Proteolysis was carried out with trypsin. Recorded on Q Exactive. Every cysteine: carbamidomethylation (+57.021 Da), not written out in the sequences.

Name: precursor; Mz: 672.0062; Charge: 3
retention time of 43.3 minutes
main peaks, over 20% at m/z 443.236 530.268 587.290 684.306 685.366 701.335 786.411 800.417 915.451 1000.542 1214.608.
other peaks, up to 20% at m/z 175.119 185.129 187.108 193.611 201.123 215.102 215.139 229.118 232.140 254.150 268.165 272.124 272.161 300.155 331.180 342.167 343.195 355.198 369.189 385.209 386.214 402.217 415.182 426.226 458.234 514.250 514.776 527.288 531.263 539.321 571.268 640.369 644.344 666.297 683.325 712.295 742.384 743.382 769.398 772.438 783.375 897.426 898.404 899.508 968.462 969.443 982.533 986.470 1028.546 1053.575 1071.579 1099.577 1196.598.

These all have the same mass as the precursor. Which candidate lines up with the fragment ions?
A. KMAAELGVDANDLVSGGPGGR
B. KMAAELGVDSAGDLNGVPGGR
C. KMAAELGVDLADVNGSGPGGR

Answer: C, KMAAELGVDLADVNGSGPGGR. Matched fragment ions of the b and y series: 13 for A, 11 for B and 19 for C.

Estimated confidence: confident
Ion assignments: 701.335: y8 | 587.290: y7 | 1214.608: b12 | 443.236: y5 | 530.268: y6 | 684.306: y8-17 | 986.470: y11 | 386.214: y4 | 898.404: y10-17 | 644.344: b6 | 531.263: b5 | 1028.546: b10 | 175.119: y1 | 187.108: internal VD-28 | 300.155: internal ELG | 201.123: internal DL-28 | 272.124: internal AAE | 783.375: y9-17 | 385.209: internal AAEL | 1099.577: b11 | 969.443: y11-17 | 215.102: internal VD | 458.234: b9^2 | 683.325: y8-18 | 415.182: internal DLAD | 897.426: y10-18 | 229.118: internal DL | 402.217: b4 | 369.189: y4-17 | 742.384: y16^2 | 331.180: b3 | 232.140: y2 | 185.129: internal LA | 342.167: y8-18^2 | 514.776: b10^2 | 968.462: y11-18 | 1196.598: b12-18 | 193.611: y4^2